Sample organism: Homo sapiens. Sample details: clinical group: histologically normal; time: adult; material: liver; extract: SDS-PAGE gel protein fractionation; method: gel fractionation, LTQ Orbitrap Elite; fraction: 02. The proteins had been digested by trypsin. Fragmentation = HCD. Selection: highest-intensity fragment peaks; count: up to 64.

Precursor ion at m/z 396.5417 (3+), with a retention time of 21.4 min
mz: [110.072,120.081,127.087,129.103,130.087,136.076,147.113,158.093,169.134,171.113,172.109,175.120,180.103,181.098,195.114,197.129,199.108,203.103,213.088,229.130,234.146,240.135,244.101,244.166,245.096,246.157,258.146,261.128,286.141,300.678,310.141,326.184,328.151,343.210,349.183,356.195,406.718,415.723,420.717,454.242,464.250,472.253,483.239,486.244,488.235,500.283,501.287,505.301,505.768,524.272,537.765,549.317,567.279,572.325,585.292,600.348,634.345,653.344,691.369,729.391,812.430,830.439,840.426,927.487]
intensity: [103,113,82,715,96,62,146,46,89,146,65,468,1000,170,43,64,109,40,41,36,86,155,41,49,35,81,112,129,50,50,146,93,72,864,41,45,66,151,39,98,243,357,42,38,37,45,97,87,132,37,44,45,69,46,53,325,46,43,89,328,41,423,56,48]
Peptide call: IM(ox)PTEKEPAR
Reliability: confident, 99%
Molecular formula: C50H86N14O17S
Calculated mass: 1186.6016 Da
Share of listed intensity explained: 60%
Source protein: Sodium-coupled neutral amino acid transporter 3 (SLC38A3, Q99624)
Position in protein: 455-464
Taxon: Homo sapiens
Labelled peaks:
y1-NH3: 158.093
internal PT-CO: 171.113
y3^2: 172.109
y1: 175.120
internal PT-H2O: 181.098
b2-CH4SO: 197.129
internal PT: 199.108
y2-NH3: 229.130
internal EK-H2O: 240.135
internal M(ox)P: 245.096
y2: 246.157
internal EK: 258.146
b2: 261.128
y5^2: 300.678
internal PTE-H2O: 310.141
y3-NH3: 326.184
internal PTE: 328.151
y3: 343.210
y6-H2O^2: 356.195
y7-H2O^2: 406.718
y7^2: 415.723
y4-H2O: 454.242
y8^2: 464.250
y4: 472.253
internal TEKE: 488.235
y9-CH4SO^2: 505.768
b5-CH4SO: 524.272
y9^2: 537.765
internal PTEKE: 585.292
y5: 600.348
y6: 729.391
y7-H2O: 812.430
y7: 830.439
y8: 927.487